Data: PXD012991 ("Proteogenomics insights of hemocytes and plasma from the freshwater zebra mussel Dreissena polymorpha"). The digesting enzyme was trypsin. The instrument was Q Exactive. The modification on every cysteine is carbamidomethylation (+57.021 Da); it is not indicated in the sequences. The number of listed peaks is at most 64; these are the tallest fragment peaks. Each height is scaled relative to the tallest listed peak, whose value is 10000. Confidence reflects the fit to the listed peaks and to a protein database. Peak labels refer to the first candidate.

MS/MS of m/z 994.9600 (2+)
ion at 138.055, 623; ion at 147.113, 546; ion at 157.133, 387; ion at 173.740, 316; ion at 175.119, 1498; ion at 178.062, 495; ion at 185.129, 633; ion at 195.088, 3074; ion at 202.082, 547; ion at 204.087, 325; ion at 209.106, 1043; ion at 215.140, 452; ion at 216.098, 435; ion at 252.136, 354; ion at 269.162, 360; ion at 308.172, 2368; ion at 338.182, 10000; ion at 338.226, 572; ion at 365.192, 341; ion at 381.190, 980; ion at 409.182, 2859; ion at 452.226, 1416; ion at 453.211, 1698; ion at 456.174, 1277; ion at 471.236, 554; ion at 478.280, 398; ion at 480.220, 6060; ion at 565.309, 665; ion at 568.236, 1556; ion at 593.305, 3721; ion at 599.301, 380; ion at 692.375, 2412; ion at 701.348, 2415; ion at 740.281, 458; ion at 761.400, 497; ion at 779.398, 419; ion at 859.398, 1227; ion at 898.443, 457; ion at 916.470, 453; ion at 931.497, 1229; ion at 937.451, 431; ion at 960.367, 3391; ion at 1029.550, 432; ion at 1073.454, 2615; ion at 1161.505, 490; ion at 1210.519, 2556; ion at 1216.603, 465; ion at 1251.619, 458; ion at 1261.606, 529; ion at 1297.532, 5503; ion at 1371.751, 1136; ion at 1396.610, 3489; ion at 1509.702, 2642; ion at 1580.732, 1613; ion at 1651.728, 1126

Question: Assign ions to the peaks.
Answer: 175.119: y1 +R, 338.182: y2 +Y, 453.211: y3 +D, 568.236: y4 +D, 740.281: y6 +GD, 960.367: y8 +GY, 1073.454: y9 +L, 1210.519: y10 +H, 1297.532: y11 +S, 1396.610: y12 +V, 1509.702: y13 +L, 1580.732: y14 +A, 859.398: y15²⁺ +H, 937.451: y17²⁺ +GV, 409.182: b4, 480.220: b5 +A, 593.305: b6 +L, 692.375: b7 +V, 779.398: b8 +S, 916.470: b9 +H, 1029.550: b10 +L, 1651.728: b16, 761.400: b8-H2O, 898.443: b9-H2O, 381.190: a4, 452.226: a5, 565.309: a6, 157.133: int AL-CO, 185.129: int AL, 308.172: int VHA, 365.192: int GVHA, 471.236: int HLGY

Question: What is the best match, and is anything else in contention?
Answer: DGVHALVSHLGYGDDDYR (prob. 99%)

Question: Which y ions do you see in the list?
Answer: y1, y2, y3, y4, y6, y8, y9, y10, y11, y12, y13, y14, y15 and y17.

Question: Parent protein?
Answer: Uncharacterized protein (DPMN_013757, A0A9D4S3Y4), residues 323 to 340.